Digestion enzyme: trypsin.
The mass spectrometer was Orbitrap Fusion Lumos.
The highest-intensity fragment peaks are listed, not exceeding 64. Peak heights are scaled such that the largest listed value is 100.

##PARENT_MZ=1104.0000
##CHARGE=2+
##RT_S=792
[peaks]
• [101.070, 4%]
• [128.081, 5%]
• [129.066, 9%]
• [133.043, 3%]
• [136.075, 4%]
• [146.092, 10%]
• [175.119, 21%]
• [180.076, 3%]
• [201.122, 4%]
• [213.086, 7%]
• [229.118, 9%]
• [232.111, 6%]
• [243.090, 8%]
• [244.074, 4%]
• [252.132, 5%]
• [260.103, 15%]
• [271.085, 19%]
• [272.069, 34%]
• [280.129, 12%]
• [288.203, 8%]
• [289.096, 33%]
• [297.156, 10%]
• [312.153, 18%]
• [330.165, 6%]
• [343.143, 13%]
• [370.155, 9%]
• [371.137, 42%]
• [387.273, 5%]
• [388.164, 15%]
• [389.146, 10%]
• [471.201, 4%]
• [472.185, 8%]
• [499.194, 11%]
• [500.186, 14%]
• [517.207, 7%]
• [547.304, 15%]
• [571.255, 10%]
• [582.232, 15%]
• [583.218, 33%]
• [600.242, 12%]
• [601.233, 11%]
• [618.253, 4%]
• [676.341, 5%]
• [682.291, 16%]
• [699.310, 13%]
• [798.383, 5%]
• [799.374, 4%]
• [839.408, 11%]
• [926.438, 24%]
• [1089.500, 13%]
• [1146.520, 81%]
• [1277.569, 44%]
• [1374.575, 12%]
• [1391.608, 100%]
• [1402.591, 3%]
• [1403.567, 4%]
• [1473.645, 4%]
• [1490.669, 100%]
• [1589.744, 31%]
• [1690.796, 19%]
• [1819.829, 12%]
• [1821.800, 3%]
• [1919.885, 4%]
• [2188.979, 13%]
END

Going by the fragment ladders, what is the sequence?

The neutral mass is 2205.985 Da for the 2+ precursor at m/z 1104.0000.

y series, C-terminal end first, starting from the mass of water plus a proton (19.018):
y1 175.119: +156.101 = R
y2 288.203: +113.084 = L/I
y3 387.273: +99.070 = V
y4 547.304: +160.031 = C(+57.02)
y5 676.341: +129.037 = E
y6 839.408: +163.067 = Y
y7 926.438: +87.030 = S
y8 1089.500: +163.062 = Y
y9 1146.520: +57.020 = G
y10 1277.569: +131.049 = M
y11 1391.608: +114.039 = N
y12 1490.669: +99.061 = V
y13 1589.744: +99.075 = V
y14 1690.796: +101.052 = T
y15 1819.829: +129.033 = E
From the final y ion to the full peptide (MH+): 387.16 = an unread stretch

b fragments, read from the N-terminus, starting with one proton (1.007):
b2 289.096: +288.089 = a gap that fits C(+57.02) + Q (order open)
b3 388.164: +99.068 = V
b4 517.207: +129.043 = E
b5 618.253: +101.046 = T

That gives (288.089 Da)VETVVNMGYSYEC[Carbamidomethyl]VLR; these steps do not settle the rest. I and L are not distinguished.

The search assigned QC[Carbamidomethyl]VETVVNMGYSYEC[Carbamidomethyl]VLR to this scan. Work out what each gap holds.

- QC[Carbamidomethyl]: calculated 288.089, observed 288.089
The peptide's calculated mass is 2205.986 Da.

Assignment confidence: 99%
Labelled peaks: a_1 at 101.070, Imm-C(cam) at 133.043, Imm-Y at 136.075, y_1 at 175.119, int. TV at 201.122, int. VE at 229.118, b_2-H2O at 271.085, b_2-NH3 at 272.069, y_2 at 288.203, b_2 at 289.096, int. VET-H2O at 312.153, int. VET at 330.165, b_3-H2O at 370.155, b_3-NH3 at 371.137, y_3 at 387.273, b_3 at 388.164, int. C[Carbamidomethyl]VE at 389.146, b_4-H2O at 499.194, b_4-NH3 at 500.186, b_4 at 517.207, y_4 at 547.304, b_5-H2O at 600.242, b_5-NH3 at 601.233, b_5 at 618.253, y_5 at 676.341, b_6-H2O at 699.310, b_7-H2O at 798.383, b_7-NH3 at 799.374, y_6 at 839.408, y_7 at 926.438, y_8 at 1089.500, y_9 at 1146.520, y_10 at 1277.569, y_11-NH3 at 1374.575, y_11 at 1391.608, y_12-NH3 at 1473.645, y_12 at 1490.669, y_13 at 1589.744, y_14 at 1690.796, y_15 at 1819.829